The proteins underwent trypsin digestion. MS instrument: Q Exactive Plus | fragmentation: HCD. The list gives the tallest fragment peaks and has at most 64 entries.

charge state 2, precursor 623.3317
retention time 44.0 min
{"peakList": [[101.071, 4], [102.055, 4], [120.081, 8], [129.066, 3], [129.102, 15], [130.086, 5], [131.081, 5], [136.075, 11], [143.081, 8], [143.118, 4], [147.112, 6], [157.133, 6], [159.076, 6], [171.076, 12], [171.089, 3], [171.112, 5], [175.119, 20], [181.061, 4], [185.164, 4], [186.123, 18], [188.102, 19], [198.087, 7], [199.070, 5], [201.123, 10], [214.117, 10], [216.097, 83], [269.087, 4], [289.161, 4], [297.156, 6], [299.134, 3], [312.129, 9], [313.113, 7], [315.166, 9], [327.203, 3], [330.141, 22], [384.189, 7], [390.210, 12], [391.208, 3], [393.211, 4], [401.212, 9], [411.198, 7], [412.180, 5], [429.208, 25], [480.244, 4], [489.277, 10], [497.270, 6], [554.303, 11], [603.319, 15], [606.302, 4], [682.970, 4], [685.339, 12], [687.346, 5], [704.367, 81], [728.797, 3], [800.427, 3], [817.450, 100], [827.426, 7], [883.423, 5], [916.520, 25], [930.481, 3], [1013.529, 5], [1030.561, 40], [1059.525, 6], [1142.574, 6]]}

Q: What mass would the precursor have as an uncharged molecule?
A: Neutral mass: 1244.649 Da; formula: (m/z − 1.00728) × 2.

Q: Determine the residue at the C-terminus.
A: It is arginine (R).

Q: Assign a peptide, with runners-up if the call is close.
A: NTNVITNVTNR (firm, 99%)

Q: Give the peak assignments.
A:
817.450: y7
216.097: b2
704.367: y6
1030.561: y9
429.208: b4
916.520: y8
330.141: b3
175.119: y1
188.102: a2
186.123: internal NV-CO
603.319: y5
390.210: y3
201.123: internal VT
489.277: y4
214.117: internal NV
315.166: internal TNV
401.212: a4
312.129: b3-H2O
313.113: b3-NH3
198.087: b2-H2O
411.198: b4-H2O
297.156: internal TNV-H2O
687.346: y6-NH3
412.180: b4-NH3
199.070: b2-NH3
1013.529: y9-NH3
289.161: y2
327.203: internal NVI
800.427: y7-NH3

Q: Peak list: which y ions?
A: y1, y2, y3, y4, y5, y6, y7, y8 and y9.

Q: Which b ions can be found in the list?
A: b2, b3 and b4.

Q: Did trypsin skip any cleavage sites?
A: No, none.

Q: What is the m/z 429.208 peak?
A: That peak, m/z 429.208, is b4: the first 4 residues (NTNV), charge 1+.